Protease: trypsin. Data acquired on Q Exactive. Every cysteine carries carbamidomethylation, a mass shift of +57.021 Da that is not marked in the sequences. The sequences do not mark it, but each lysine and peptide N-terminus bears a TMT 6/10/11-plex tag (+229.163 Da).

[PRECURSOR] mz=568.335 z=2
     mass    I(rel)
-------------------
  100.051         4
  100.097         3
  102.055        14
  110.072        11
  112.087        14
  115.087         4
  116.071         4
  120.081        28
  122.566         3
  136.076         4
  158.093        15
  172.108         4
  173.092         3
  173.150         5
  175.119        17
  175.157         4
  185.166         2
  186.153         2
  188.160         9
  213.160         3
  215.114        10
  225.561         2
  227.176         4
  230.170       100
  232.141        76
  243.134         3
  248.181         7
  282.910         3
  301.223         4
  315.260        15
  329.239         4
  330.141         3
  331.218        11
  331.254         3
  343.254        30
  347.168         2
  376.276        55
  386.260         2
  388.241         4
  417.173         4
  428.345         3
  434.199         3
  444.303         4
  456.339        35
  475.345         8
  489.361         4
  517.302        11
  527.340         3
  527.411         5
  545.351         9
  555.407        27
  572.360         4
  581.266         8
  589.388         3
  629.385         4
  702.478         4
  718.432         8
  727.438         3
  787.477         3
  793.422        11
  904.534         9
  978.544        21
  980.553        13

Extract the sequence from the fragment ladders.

The precursor sits at m/z 568.335 with charge 2+, so the neutral mass is 1134.655 Da.

y ions, from the C-terminus, starting at water plus a proton (19.018):
y1 175.119: +156.101 = R
y2 232.141: +57.022 = G
y3 347.168: +115.027 = D
y4 434.199: +87.031 = S
y5 581.266: +147.067 = F
y7 793.422: +212.156 = perhaps L/I + V (order unknown)
The last y ion falls 342.24 short of MH+, which corresponds to L/I with the terminal +229.16

Beginning at a proton (1.007), read the b ions from the N-terminus:
b1 343.254: +342.247 = L/I with the terminal +229.16
b2 456.339: +113.085 = L/I
b3 555.407: +99.068 = V
b4 702.478: +147.071 = F
b6 904.534: +202.056 = perhaps D + S (order unknown)
From the last b ion to the whole peptide (MH+, less water): 213.12 = perhaps G + R, or N + V (order unknown)

Spectrum assigned to LLVFSDGR (calc. 1134.660 Da). These steps cannot tell L from I.

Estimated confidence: firm, 99%
Interpreted peaks: 112.087 (immonium R-NH3) | 120.081 (immonium F) | 158.093 (y1-NH3) | 175.119 (y1) | 185.166 (int. LV-CO) | 213.160 (int. LV) | 215.114 (y2-NH3) | 230.170 (cleaved tag) | 232.141 (y2) | 315.260 (a1) | 330.141 (y3-NH3) | 343.254 (b1) | 347.168 (y3) | 417.173 (y4-NH3) | 428.345 (a2) | 434.199 (y4) | 456.339 (b2) | 527.411 (a3) | 555.407 (b3) | 581.266 (y5) | 702.478 (b4) | 793.422 (y7) | 904.534 (b6)